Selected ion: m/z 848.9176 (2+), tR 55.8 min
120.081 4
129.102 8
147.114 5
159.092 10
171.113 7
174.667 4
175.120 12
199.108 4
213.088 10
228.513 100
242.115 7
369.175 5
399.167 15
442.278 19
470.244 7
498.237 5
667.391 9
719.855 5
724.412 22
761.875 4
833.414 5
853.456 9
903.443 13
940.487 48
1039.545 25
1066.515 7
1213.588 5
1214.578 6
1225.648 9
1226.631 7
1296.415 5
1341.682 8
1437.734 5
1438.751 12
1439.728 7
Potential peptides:
1. ASTPDWVSEGPQPGLR	99%
Modifications: none
Explained intensity: 41%
Bond coverage: 6 of 15
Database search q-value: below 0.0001
Species: Homo sapiens
Precursor neutral mass: 1695.821 Da
Residues whose order the peaks leave open: A1-V7, P11-Q12, P13-L15
Labelled peaks:
m/z 175.120: y1+
m/z 442.278: y4+
m/z 667.391: y6+
m/z 724.412: y7+
m/z 853.456: y8+
m/z 940.487: y9+
m/z 242.115: b3-H2O+
m/z 171.113: int(GL)
m/z 199.108: int(TP)
m/z 213.088: int(PD)
m/z 399.167: int(PDW)
m/z 498.237: int(PDWV)
m/z 159.092: imm(W)

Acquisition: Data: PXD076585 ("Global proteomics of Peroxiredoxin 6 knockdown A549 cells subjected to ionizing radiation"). Organism: Homo sapiens. Sample details: strain: A549; material: cells. Protein digestion was performed with trypsin. Instrument: Orbitrap Exploris 480 (fragmentation by HCD).